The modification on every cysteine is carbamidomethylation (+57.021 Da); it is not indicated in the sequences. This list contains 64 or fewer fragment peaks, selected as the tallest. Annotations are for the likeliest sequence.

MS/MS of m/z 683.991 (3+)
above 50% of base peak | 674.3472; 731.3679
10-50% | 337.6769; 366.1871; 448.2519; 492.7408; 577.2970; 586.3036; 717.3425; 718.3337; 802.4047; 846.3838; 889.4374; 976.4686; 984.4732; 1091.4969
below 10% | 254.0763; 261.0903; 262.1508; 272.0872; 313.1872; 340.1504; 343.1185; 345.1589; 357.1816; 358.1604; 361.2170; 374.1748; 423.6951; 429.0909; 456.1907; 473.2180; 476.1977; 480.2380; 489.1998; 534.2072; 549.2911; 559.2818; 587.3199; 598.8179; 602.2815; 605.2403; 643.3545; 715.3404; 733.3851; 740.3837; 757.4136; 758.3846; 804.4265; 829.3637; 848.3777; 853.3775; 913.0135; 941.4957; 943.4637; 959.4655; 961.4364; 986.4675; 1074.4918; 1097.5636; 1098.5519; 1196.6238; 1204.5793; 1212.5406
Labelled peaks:
  261.0903 int(ME)
  262.1508 y2
  313.1872 b3
  337.6769 y6++
  340.1504 int(EID-H2O)
  345.1589 int(ACL)
  357.1816 y7-H2O++
  358.1604 int(EID)
  361.2170 y3
  366.1871 y7++
  374.1748 int(LME)
  448.2519 y4
  456.1907 b4-NH3
  473.2180 b4
  476.1977 int(ACLM)
  489.1998 int(MEID)
  534.2072 int(CLME)
  559.2818 y5-H2O
  577.2970 y5
  586.3036 b5
  674.3472 y6
  717.3425 b6
  731.3679 y7
  802.4047 y8
  829.3637 b7-NH3
  846.3838 b7
  889.4374 y9
  959.4655 b8
  976.4686 y10
  1074.4918 b9
  1091.4969 y11
  1204.5793 y12
Proposed peptide: LQACLMEIDSSAGPESVSR
P(correct): 99%
Next best: none close
Chemical formula: C83H140N24O32S2; Calculated mass: 2048.9507 Da; Intensity explained: 74%; Bonds covered: 15 of 18; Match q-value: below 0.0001; Source protein: Serine/threonine protein kinase (MXAN_6570, Q1CY31); Protein's organism: Myxococcus xanthus
Another precursor seems to contribute: YGGEEFAVVLPEDGPDKAR (3+, m/z 683.67): y6 643.3545, b8 853.3775, y9 984.4732, y10 1097.5636, y11 1196.6238

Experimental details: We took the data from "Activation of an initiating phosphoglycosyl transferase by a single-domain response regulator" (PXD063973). The sample was taken from Myxococcus xanthus DK 1622. Sample conditions: strain: DK1622 background; material: cells. The peptides come from proteins digested with trypsin. Note that the data were acquired on Orbitrap Exploris 480 with HCD fragmentation.